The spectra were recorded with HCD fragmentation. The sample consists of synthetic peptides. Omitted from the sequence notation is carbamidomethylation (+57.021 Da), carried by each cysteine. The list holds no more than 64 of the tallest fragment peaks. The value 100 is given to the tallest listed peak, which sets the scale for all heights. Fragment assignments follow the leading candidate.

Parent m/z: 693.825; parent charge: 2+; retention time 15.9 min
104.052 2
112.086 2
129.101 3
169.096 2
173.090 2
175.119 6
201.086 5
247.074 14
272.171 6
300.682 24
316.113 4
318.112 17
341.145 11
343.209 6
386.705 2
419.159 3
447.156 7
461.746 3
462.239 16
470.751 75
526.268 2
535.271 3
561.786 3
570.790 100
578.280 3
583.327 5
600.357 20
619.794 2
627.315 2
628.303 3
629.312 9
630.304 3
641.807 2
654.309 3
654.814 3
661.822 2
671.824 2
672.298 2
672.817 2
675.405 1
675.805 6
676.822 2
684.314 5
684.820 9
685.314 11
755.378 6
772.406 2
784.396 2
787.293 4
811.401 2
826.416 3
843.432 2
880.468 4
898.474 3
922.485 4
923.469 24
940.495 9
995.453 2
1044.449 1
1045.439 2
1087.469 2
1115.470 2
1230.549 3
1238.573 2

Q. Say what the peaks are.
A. 104.052: imm(M), 112.086: imm(R-NH3), 169.096: int(PA), 173.090: int(AE-CO), 175.119: y(1), 201.086: int(AE), 247.074: b(2), 272.171: y(2), 316.113: int(DAE), 318.112: b(3), 341.145: int(PAGD), 343.209: y(3), 386.705: y(7)++, 419.159: a(4), 447.156: b(4), 461.746: y(9)-H2O++, 462.239: y(9)-NH3++, 470.751: y(9)++, 526.268: y(10)-H2O++, 535.271: y(10)++, 561.786: y(11)-H2O++, 570.790: y(11)++, 583.327: y(5)-NH3, 600.357: y(5), 619.794: y(12)-NH3++, 628.303: y(12)++, 684.820: precursor-H2O++, 685.314: precursor-NH3++, 755.378: y(7)-NH3, 772.406: y(7), 787.293: b(8), 826.416: y(8)-NH3, 922.485: y(9)-H2O, 923.469: y(9)-NH3, 940.495: y(9), 1044.449: b(10), 1115.470: b(11), 1238.573: y(12)-NH3

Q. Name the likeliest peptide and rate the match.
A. MDAEPAGDTRAPR
How sure: 99%

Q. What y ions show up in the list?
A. y1, y2, y3, y5, y7, y9, y10, y11 and y12.